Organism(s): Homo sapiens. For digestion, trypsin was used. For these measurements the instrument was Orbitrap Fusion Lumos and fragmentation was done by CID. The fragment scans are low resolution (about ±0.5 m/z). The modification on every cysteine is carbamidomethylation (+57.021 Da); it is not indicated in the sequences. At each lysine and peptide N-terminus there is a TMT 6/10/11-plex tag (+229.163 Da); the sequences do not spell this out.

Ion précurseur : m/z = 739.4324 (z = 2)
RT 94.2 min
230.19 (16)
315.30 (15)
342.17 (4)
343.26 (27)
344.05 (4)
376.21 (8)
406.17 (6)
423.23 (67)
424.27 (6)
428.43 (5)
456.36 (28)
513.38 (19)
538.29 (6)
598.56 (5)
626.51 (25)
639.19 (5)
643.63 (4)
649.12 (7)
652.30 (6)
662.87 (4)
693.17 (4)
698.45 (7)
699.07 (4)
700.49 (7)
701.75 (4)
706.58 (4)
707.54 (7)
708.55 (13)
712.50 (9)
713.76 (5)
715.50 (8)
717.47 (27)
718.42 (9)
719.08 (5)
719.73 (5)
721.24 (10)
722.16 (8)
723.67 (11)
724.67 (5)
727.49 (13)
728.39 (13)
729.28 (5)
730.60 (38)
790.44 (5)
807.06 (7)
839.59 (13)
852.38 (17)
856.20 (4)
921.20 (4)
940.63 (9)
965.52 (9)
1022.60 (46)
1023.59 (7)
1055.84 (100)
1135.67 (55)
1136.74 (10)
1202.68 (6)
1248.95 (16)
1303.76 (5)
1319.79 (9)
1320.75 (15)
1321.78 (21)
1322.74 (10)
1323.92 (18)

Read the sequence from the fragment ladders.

The precursor's neutral mass is 1476.850 Da, given m/z 739.4324 and charge 2+.

y series, read from the C-terminus, beginning at water plus a proton (19.018):
y? 423.23: +404.21 = a gap (residues unknown)
y? 538.29: +115.06 = D
y? 852.38: +314.09 = maybe Q + W; order not shown
y? 965.52: +113.14 = L/I
y? 1022.60: +57.08 = G
y? 1135.67: +113.07 = L/I
Taking the last y ion from MH+ leaves 342.19 = L/I with the terminal +229.16

b ladder from the N-terminus, baseline proton = 1.007:
b1 343.26: +342.25 = L/I with the terminal +229.16
b2 456.36: +113.10 = L/I
b3 513.38: +57.02 = G
b4 626.51: +113.13 = L/I
b6 839.59: +213.08 = maybe G + R, or N + V; order not shown
b7 940.63: +101.04 = T
b8 1055.84: +115.21 = D
b9 1202.68: +146.84 = F
b10 1303.76: +101.08 = T
What is left from the last b ion to MH+ less water: 156.09 = R

Putting the steps together: LLGL<gap 213.08>TDFTR. This is not a full sequence. Each L may be isoleucine.

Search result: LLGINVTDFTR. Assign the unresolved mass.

Gap 213.08 -> NV (213.111)
The whole peptide comes to 1476.850 Da, against 1476.850 measured.

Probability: 99%
Interpreted peaks:
- 315.30: a1
- 343.26: b1
- 406.17: y3-NH3
- 423.23: y3
- 424.27: y3 iso1
- 428.43: a2
- 456.36: b2
- 513.38: b3
- 538.29: y4
- 598.56: a4
- 626.51: b4
- 712.50: a5
- 730.60: prec-H2O++
- 839.59: b6
- 852.38: y7
- 940.63: b7
- 965.52: y8
- 1022.60: y9
- 1023.59: y9 iso1
- 1055.84: b8
- 1135.67: y10
- 1136.74: y10 iso1
- 1202.68: b9
- 1303.76: b10